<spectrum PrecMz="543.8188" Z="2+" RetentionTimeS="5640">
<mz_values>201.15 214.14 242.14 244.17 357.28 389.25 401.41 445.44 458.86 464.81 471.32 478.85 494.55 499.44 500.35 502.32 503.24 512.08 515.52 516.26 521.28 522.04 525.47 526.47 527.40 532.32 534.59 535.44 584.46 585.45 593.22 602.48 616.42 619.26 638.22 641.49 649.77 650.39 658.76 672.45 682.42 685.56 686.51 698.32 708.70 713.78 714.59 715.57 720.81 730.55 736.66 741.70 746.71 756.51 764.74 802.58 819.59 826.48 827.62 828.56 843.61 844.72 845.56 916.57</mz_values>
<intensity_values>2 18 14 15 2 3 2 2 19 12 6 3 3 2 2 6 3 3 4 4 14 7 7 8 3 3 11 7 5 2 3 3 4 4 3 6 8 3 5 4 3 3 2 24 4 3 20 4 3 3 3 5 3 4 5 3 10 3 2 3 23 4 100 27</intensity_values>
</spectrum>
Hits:
* (+57.02)-IAFNINIPK [0.80]
Precursor neutral mass: 1085.623 Da
Fragment matches:
244.17 → y2
357.28 → y3
471.32 → y4
584.46 → y5
698.32 → y6
845.56 → y7
916.57 → y8
458.86 → y8++
242.14 → b2
389.25 → b3
616.42 → b5
730.55 → b6
843.61 → b7
826.48 → b7-NH3
214.14 → a2
585.45 → y5 M+1
827.62 → b7-NH3 M+1
844.72 → b7 M+1

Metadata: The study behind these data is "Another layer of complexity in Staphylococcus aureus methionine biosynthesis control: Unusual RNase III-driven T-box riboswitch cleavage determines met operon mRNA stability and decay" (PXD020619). Sampled organism(s): Staphylococcus aureus subsp. aureus str. Newman. Sample conditions: strain: Newman; material: cells; medium: chemically defined medium without methionine; treatment: methionine addition after methionine deprivation; dose: 10 mM methionine; time: 60 min after methionine addition; method: Orbitrap Elite, label-free. Proteolysis: trypsin. How were the ions fragmented? By CID. MS2 resolution: low (0.5 m/z tolerance).